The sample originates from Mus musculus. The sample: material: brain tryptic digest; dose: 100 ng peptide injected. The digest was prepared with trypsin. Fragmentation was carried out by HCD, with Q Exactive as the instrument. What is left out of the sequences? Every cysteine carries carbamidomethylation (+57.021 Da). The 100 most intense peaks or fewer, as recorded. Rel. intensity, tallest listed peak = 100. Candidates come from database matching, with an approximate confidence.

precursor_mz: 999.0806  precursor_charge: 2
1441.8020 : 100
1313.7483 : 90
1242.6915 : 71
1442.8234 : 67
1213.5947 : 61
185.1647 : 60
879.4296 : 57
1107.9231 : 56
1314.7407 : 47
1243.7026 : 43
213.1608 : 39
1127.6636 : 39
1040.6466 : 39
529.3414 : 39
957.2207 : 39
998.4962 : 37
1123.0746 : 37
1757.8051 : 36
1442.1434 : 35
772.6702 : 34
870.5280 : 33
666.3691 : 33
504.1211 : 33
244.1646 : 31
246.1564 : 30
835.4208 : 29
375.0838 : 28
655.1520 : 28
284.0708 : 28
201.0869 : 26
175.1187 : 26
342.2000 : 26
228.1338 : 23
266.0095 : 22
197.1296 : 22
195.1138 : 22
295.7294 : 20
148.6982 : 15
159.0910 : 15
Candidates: {"LVETLQADSGLLLDALVAR": "very strong"}
Precursor mass error: +13.1 ppm
Matched intensity: 47%
Bond coverage: 11 of 18
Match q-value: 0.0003
Taxon: Mus musculus
Residues the ladder does not order: L1-V2, T4-L5, G10-L11, L12-D14, A15-V17
Marked peaks: y1 at 175.1187, a2 at 185.1647, b2 at 213.1608, y2 at 246.1564, b3 at 342.2000, y5 at 529.3414, b6-H2O at 666.3691, y8 at 870.5280, y10 at 1040.6466, y11 at 1127.6636, y12 at 1242.6915, y12 isotope at 1243.7026, y13 at 1313.7483, y13 isotope at 1314.7407, y14 at 1441.8020